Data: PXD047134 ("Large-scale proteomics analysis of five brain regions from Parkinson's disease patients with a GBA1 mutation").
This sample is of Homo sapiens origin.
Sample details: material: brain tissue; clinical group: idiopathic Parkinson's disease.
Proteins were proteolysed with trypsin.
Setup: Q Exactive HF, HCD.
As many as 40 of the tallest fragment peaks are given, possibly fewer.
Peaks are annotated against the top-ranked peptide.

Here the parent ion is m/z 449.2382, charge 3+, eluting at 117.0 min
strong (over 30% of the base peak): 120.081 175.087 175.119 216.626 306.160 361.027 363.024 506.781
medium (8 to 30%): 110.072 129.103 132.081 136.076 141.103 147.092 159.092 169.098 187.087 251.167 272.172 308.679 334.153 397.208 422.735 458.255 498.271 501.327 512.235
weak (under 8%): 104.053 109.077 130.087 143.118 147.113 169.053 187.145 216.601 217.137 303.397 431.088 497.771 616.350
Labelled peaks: 506.781 y9^2; 120.081 imm. F; 306.160 a2; 175.119 y1; 169.098 internal PA; 159.092 imm. W; 141.103 internal PA-CO; 334.153 b2; 251.167 y4^2; 458.255 y8^2; 308.679 y5^2; 501.327 y4; 512.235 internal PAIDD; 397.208 internal PAID; 498.271 y9-NH3^2; 422.735 y7^2; 616.350 y5; 497.771 y9-H2O^2
Peptide: FWPAIDDGLRR
ID confidence: high, 99%
Calculated monoisotopic mass: 1344.6939 Da
Error: -0.8 ppm
Intensity explained: 54%
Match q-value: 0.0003
Protein: 5'-3' exonuclease PLD3 (PLD3, Q8IV08)
Protein positions: 341-351
Measured neutral mass: 1344.693 Da
Order not fixed by the main ion series: F1-W2, I5-D6, G8-R10